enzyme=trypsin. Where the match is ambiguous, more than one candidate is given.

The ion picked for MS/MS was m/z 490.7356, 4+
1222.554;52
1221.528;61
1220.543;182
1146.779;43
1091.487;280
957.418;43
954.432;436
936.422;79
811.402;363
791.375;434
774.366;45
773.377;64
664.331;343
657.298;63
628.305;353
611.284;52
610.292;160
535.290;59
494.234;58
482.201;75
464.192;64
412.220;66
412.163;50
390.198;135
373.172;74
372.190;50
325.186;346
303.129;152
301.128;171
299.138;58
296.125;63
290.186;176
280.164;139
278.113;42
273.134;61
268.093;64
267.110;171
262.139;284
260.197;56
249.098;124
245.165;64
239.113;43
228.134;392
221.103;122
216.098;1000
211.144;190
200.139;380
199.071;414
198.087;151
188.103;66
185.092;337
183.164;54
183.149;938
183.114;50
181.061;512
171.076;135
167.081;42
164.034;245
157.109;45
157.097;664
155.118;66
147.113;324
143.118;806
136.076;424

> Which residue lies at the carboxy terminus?
Lysine, symbol K.

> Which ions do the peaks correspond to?
147.113,y(1)
262.139,y(2)
390.198,y(3)
628.305,y(5)
791.375,y(6)
954.432,y(7)
1091.487,y(8)
1220.543,y(9)
216.098,b(2)
303.129,b(3)
372.190,y(3)-H2O
373.172,y(3)-NH3
611.284,y(5)-NH3
936.422,y(7)-H2O
198.087,b(2)-H2O
199.071,b(2)-NH3
188.103,a(2)
325.186,internal-PIN
412.220,internal-SPIN
464.192,internal-HYY
482.201,internal-HTQD
494.234,internal-NIEH
136.076,imm(Y)

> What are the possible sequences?
SQSPINIEHYYHTQDK (0.99)

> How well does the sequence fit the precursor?
The calculated value is m/z 490.7353, and the resulting error is +0.5 ppm.